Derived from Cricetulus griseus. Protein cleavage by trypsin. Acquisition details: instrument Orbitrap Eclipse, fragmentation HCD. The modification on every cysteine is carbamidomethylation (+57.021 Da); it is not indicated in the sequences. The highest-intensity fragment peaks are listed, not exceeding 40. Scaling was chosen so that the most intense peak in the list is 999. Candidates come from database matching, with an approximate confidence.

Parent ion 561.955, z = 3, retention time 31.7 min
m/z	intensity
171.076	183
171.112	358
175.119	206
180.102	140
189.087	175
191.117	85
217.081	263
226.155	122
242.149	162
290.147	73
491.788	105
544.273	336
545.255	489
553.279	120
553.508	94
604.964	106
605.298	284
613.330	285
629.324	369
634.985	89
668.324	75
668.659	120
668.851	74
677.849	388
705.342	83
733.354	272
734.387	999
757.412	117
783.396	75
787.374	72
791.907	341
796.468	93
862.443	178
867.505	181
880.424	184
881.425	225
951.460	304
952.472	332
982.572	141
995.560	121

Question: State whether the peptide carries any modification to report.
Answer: No, nothing to report.

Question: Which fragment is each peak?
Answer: 175.119: y1 +R, 290.147: y2 +D, 629.324: y5 +PIE, 757.412: y6 +K, 982.572: y8 +PK, 491.788: y8++, 613.330: y10++ +EN, 677.849: y11++ +E, 734.387: y12++ +L, 791.907: y13++ +D, 217.081: b2 +TD, 867.505: y7-H2O, 668.851: y11-H2O++, 783.396: y13-NH3++, 189.087: a2, 226.155: int. PK

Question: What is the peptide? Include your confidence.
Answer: TDLEENPKKPIEDR - 99%
Apparently also in the isolation window: AVAFQNSQTR, 2+, precursor 561.29. Ions: 171.112: b2, 242.149: b3, 605.298: y5, 733.354: y6, 880.424: y7, 951.460: y8